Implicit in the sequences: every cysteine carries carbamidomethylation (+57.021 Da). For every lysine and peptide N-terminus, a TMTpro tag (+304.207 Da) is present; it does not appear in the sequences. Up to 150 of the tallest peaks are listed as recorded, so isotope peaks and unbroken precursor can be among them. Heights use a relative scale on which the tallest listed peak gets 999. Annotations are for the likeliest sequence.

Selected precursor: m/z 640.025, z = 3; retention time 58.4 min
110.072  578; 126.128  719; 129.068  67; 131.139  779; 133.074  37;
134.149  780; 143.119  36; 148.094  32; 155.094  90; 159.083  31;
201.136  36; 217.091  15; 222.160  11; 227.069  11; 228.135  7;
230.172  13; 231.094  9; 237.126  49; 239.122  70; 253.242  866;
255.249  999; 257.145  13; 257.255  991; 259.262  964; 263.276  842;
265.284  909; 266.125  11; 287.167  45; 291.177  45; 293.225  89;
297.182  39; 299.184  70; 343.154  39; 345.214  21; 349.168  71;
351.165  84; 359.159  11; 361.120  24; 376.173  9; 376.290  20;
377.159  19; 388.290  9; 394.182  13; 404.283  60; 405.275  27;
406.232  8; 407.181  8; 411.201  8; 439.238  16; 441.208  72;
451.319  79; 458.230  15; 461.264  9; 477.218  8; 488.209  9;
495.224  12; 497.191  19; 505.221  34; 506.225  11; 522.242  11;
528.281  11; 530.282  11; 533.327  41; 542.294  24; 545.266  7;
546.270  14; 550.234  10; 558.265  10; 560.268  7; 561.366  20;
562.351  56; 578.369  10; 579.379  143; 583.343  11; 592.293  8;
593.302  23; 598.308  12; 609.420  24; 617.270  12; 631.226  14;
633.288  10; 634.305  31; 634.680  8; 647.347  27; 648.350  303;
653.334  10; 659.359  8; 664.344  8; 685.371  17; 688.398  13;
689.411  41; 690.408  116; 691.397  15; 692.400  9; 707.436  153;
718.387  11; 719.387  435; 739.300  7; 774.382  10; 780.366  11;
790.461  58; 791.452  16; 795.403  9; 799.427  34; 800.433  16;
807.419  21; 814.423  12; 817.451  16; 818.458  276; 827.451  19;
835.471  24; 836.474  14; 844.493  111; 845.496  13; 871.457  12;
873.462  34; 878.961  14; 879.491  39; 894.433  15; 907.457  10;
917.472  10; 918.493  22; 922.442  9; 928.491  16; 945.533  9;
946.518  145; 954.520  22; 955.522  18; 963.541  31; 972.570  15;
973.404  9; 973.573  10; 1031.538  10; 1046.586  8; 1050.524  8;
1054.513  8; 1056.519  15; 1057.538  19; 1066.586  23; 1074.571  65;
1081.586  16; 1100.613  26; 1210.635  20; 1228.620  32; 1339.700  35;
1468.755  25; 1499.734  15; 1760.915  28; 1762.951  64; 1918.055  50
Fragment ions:
- y1 +K, 451.32
- y2 +Q, 579.38
- y3 +Q, 707.44
- y4 +H, 844.49
- y5 +Q, 972.57
- y6 +Q, 1100.61
- b1 +V, 404.28
- b2 +E, 533.33
- b3 +D, 648.35
- b4 +A, 719.39
- b5 +V, 818.46
- b6 +Q, 946.52
- b7 +Q, 1074.57
- b9 +HQ, 1339.70
- y2-H2O, 561.37
- y2-NH3, 562.35
- y3-NH3, 690.41
- y6-NH3(2+), 542.29
- b6-H2O, 928.49
- b7-NH3, 1057.54
- a1, 376.29
- a4, 691.40
- a5, 790.46
- a7, 1046.59
- precursor, 1918.06
- int. QQH, 394.18
- int. QQHQ, 522.24
- immonium H, 110.07
- reporter, 126.13
- reporter, 131.14
- reporter, 134.15
- a4 isotope, 692.40
- y4 isotope, 845.50
- y5 isotope, 973.57
Candidate: VEDAVQQHQQK
Confidence: confident, 99%
Monoisotopic mass: 1917.0565 Da; Matched intensity: 39%; Observed mass: 1917.053 Da; Residues the ladder does not order: none

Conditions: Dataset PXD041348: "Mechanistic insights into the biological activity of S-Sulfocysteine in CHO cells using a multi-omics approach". Sampled organism(s): Cricetulus griseus. Sample details: run type: fraction series; strain: CHO-K1 GS; material: cells; extract: tryptic peptides, high pH reversed-phase fraction; fraction: fraction 2. Protease for the digest: trypsin. Which instrument? timsTOF Pro.